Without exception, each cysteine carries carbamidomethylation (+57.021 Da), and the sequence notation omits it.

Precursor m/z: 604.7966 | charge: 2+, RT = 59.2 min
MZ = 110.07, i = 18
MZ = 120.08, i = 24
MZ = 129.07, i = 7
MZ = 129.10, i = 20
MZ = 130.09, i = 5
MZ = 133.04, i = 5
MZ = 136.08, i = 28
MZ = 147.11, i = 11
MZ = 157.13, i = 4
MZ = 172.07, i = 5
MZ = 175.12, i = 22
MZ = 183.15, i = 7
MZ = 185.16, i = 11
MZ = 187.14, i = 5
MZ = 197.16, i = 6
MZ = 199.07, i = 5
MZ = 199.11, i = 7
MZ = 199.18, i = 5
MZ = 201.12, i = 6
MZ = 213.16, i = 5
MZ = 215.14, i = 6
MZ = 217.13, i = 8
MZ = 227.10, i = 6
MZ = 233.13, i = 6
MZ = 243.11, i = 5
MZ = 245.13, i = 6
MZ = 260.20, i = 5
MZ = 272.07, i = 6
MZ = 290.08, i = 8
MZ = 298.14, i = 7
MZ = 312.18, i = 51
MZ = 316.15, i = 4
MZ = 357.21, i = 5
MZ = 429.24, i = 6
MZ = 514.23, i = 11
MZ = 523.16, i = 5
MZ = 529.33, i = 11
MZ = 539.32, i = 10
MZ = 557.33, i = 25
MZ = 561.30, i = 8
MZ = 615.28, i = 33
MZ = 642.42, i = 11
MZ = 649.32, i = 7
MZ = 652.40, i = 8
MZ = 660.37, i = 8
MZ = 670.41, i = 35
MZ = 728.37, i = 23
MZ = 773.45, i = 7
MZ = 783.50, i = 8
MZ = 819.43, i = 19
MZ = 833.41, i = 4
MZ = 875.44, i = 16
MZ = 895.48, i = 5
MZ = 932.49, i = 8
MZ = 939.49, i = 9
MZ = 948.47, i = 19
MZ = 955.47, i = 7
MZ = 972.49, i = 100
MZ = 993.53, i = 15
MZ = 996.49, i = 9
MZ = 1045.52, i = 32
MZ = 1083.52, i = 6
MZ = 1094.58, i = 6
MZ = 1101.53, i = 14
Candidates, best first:
1) YPEGIMEELK (0.99)
PTMs: none
Elemental formula: C54H85N11O18S
Monoisotopic mass: 1207.5795 Da
Explained intensity: 19%
Residues the ladder does not order: G4-I5, M6-E8
Annotation: y_1-H2O+ = 129.10; y_1-NH3+ = 130.09; Imm-Y = 136.08; y_1+ = 147.11; a_2+ = 233.13; b_2-H2O+ = 243.11; y_2+ = 260.20; y_5+ = 649.32; y_7+ = 819.43; y_8+ = 948.47; y_9+ = 1045.52

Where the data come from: Enzymatic digestion was performed using trypsin. Mass spectrometer used: Orbitrap Exploris 480.